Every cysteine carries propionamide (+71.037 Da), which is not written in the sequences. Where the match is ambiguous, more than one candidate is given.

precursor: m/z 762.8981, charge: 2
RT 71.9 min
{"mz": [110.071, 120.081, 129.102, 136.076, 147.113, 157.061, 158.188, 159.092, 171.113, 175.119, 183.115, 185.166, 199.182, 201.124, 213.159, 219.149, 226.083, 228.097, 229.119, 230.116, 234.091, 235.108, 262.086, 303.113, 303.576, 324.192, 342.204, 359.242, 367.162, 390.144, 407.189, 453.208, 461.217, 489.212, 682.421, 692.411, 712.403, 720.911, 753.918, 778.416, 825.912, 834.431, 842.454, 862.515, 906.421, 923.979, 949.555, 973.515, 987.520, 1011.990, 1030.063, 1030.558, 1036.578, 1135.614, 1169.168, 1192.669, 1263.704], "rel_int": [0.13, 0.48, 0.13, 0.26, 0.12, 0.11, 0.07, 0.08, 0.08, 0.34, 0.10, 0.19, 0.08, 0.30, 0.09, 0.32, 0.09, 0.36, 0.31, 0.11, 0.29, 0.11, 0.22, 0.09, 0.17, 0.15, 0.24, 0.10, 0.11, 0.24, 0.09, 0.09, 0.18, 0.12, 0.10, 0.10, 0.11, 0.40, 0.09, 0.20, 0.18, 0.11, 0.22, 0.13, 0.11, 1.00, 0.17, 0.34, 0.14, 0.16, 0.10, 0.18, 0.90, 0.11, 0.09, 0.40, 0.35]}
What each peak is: y10 (1036.578); y12 (1192.669); y13 (1263.704); y1 (175.119); a2 (234.091); immonium Y (136.076); b4 (390.144); b2 (262.086); a5 (461.217); y9 (949.555); y8 (862.515); b5 (489.212); y3 (359.242); y6 (692.411); int CAG (303.113)
Matches:
1. SCAGVSSVAYGLLAR 99%
Calculated mass: 1523.7766 Da; Intensity explained: 33%; Cleavages seen: 9 of 14; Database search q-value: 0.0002; Species: Bos taurus; Precursor neutral mass: 1523.782 Da; Specificity: one end was not made by the enzyme; Residues the ladder does not order: S1-C2, V8-A9, Y10-L12, L13-A14

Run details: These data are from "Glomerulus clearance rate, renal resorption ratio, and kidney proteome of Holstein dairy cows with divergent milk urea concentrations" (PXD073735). Sample origin: Bos taurus. The sample: strain: German Holstein; material: kidney cortex and medulla; medium: total mixed ration, 15% crude protein. The peptides come from proteins digested with trypsin. Measurements were performed with Q Exactive HF as the instrument.